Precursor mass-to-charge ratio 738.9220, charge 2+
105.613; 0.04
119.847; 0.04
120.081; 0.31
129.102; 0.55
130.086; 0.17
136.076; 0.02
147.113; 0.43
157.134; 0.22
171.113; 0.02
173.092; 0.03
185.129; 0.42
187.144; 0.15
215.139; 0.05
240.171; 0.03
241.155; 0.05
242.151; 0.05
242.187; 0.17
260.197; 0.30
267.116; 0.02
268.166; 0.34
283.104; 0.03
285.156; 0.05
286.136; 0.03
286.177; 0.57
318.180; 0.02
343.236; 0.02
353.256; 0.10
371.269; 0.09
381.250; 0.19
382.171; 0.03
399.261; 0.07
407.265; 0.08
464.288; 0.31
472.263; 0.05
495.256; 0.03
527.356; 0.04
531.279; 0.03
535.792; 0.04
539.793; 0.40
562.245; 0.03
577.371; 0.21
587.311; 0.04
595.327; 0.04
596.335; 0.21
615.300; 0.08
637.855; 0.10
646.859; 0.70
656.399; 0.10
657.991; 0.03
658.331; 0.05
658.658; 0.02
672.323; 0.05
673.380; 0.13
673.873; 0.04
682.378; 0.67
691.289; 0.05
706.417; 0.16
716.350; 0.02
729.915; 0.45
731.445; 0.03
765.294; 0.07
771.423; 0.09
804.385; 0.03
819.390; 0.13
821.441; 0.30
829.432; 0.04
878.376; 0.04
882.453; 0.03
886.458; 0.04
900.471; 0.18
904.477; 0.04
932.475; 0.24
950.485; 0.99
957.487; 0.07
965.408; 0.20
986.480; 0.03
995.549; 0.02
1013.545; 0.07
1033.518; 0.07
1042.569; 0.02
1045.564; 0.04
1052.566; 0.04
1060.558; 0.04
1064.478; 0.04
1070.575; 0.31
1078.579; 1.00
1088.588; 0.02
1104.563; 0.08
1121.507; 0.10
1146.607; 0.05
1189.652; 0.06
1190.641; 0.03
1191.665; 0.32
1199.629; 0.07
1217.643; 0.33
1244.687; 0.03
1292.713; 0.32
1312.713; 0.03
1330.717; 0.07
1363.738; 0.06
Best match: IATLKEDEIGFIK - 0.99
Elemental formula: C68H113N15O21
Calculated mass: 1475.8235 Da
Bonds covered: 12 of 12
Source protein: Peptidase M1 membrane alanine aminopeptidase (Celly_1304, F0RH91)
Species: Cellulophaga lytica
Observed mass: 1475.829 Da
Order taken from the database: none
Fragment assignments:
- 147.113: y1
- 260.197: y2
- 407.265: y3
- 464.288: y4
- 577.371: y5
- 706.417: y6
- 821.441: y7
- 950.485: y8
- 1078.579: y9
- 539.793: y9++
- 1191.665: y10
- 596.335: y10++
- 1292.713: y11
- 646.859: y11++
- 1363.738: y12
- 682.378: y12++
- 185.129: b2
- 286.177: b3
- 399.261: b4
- 527.356: b5
- 656.399: b6
- 771.423: b7
- 900.471: b8
- 1013.545: b9
- 1070.575: b10
- 535.792: b10++
- 1217.643: b11
- 1330.717: b12
- 129.102: y1-H2O
- 130.086: y1-NH3
- 242.187: y2-H2O
- 932.475: y8-H2O
- 531.279: y9-NH3++
- 637.855: y11-H2O++
- 268.166: b3-H2O
- 381.250: b4-H2O
- 882.453: b8-H2O
- 995.549: b9-H2O
- 1052.566: b10-H2O
- 1199.629: b11-H2O
- 1312.713: b12-H2O
- 157.134: a2
- 1189.652: a11
- 729.915: precursor-H2O++
- 171.113: internal IG
- 173.092: internal AT
- 187.144: internal TL-CO
- 215.139: internal TL
- 318.180: internal IGF
- 343.236: internal TLK
- 120.081: immonium F

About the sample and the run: Organisms in this study: Cellulophaga lytica and Pseudosulfitobacter pseudonitzschiae. Conditions of this sample: material: cells from agar colonies; medium: RMAR agar (1.2% agar). Protein cleavage by trypsin. Run on Orbitrap Exploris 480, fragmented with HCD.